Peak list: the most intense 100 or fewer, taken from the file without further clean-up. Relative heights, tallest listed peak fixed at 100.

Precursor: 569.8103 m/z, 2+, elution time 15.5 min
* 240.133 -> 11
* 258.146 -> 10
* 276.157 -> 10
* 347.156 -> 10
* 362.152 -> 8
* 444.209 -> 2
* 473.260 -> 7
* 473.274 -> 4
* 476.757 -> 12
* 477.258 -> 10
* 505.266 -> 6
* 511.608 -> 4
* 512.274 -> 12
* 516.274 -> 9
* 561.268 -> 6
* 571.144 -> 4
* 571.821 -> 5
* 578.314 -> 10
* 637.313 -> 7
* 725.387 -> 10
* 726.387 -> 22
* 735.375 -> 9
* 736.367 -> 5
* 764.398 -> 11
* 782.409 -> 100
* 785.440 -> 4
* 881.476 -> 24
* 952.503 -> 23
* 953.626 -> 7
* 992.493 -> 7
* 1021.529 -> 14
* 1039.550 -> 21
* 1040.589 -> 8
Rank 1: VSAVGFSSKEK
How sure: firm
Not ruled out: -
Mods: none | Molecular formula: C50H83N13O17 | Mass error: +2.7 ppm | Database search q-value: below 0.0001 | Species: Flavobacterium johnsoniae
Annotation: y7 = 782.41 | y8 = 881.48 | y9 = 952.50 | y10 = 1039.55 | y10-18 = 1021.53 | y9^2 = 476.76 | y7-18 = 764.40 | b3-18 = 240.13 | y2 = 276.16 | y5 = 578.31 | b3 = 258.15 | y9^2+i = 477.26 | y6 = 725.39 | b8 = 735.38 | b10 = 992.49 | y4-18 = 473.27

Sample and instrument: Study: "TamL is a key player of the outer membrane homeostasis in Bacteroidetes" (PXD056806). Source species: Flavobacterium johnsoniae. Digestion protease: trypsin. Acquisition instrument: timsTOF Pro.